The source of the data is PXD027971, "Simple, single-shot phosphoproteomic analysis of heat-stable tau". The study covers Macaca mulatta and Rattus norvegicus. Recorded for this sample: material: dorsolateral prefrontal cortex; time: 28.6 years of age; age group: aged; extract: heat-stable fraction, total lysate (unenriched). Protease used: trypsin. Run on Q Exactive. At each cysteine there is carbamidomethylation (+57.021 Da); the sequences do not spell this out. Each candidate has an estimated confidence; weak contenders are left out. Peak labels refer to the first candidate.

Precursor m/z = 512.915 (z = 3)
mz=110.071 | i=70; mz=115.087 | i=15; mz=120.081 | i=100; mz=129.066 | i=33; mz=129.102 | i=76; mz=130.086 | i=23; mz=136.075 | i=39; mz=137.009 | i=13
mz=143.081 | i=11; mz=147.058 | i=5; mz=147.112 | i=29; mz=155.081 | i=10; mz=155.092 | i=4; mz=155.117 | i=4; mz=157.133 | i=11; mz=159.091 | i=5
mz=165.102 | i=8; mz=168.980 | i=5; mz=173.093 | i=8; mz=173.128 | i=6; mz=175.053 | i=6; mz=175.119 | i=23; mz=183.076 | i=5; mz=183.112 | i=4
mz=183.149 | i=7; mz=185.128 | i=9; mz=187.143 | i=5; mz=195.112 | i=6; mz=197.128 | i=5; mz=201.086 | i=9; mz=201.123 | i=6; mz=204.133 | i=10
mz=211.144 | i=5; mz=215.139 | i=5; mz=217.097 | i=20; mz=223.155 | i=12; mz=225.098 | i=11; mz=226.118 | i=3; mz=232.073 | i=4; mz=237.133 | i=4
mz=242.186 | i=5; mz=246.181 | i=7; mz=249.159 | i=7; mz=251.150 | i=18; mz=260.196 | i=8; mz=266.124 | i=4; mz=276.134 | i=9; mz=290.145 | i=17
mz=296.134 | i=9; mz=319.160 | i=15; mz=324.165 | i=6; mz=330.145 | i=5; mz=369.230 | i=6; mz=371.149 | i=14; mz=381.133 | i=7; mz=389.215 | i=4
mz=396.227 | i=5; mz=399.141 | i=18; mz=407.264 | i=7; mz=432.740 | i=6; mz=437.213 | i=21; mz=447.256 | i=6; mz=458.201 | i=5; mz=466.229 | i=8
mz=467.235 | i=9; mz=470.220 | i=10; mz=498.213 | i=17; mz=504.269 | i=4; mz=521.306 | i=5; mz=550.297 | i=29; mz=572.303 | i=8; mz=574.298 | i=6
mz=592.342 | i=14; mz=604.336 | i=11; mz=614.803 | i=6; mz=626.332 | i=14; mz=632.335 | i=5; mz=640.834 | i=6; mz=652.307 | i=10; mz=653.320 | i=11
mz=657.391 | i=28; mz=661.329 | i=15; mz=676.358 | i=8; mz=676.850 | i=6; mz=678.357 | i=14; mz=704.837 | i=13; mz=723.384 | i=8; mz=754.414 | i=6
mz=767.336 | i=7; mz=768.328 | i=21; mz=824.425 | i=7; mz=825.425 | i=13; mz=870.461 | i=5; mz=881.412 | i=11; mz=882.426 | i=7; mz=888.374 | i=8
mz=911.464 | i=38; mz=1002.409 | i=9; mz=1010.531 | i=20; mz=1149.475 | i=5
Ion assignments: imm. F (120.081); y1-H2O+ (129.102); imm. H (110.071); y8+ (911.464); y1+ (147.112); y1-NH3+ (130.086); y9+ (1010.531); y5+ (592.342); y3++ (204.133); ASH internal (296.134); y6+ (723.384); y2+ (260.196); y7+ (824.425); y3+ (407.264); SHV internal (324.165); y10++ (574.298); y4+ (521.306); y2-H2O+ (242.186); b2+ (232.073)
Candidates:
1. ACASHVSTMANFLK [99%]
Measured neutral mass: 1535.723 Da
Termini: one end was not made by the enzyme
Order not shown by the fragments: A1-C2, A3-S4